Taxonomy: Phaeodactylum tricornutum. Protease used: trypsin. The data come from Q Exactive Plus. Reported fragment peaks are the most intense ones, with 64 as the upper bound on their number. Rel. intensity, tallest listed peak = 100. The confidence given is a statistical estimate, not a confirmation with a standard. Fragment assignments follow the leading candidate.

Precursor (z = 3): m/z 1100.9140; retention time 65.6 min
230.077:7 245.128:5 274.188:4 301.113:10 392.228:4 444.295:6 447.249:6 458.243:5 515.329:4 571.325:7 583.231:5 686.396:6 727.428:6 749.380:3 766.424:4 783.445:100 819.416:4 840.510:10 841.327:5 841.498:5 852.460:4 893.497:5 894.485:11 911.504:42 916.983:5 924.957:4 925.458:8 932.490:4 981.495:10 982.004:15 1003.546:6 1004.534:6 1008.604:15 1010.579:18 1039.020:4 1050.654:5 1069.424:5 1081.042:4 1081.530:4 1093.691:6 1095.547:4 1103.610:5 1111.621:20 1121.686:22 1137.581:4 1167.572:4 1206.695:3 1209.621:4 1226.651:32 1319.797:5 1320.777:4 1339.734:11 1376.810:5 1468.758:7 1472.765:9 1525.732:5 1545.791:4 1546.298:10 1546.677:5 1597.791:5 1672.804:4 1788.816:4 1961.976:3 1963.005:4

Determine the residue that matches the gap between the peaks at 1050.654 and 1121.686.
The spacing comes out at 71.032. That corresponds to alanine (A), residue mass 71.037.

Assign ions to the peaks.
274.188 [y2 +VR], 444.295 [y4 +GI], 515.329 [y5 +A], 686.396 [y7 +GN], 783.445 [y8 +P], 392.228 [y8(2+)], 911.504 [y9 +Q], 1010.579 [y10 +V], 1111.621 [y11 +T], 1226.651 [y12 +D], 1339.734 [y13 +I], 1468.758 [y14 +E], 1597.791 [y15 +E], 1545.791 [y30(2+)], 571.325 [b6], 840.510 [b8 +LR], 1050.654 [b10 +PL], 1121.686 [b11 +A], 1319.797 [b13 +PT], 1376.810 [b14 +G], 852.460 [b17(2+) +PN[Deamidated]D], 916.983 [b18(2+) +E], 1961.976 [b19 +E], 981.495 [b19(2+)], 1095.547 [b21(2+) +ID], 766.424 [y8-NH3], 894.485 [y9-NH3], 1209.621 [y12-NH3], 1081.530 [y21-H2O(2+)], 1137.581 [b22-NH3(2+)], 1093.691 [a11], 245.128 [internal PF], 458.243 [internal PFGGV], 982.004 [b19(2+) 13C], 1546.298 [y30(2+) 13C]

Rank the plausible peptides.
IPFGGVLRPLAPTGPN[Deamidated]DEEIDTVQPGNAGIVR, highly likely

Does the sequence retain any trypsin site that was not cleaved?
None present.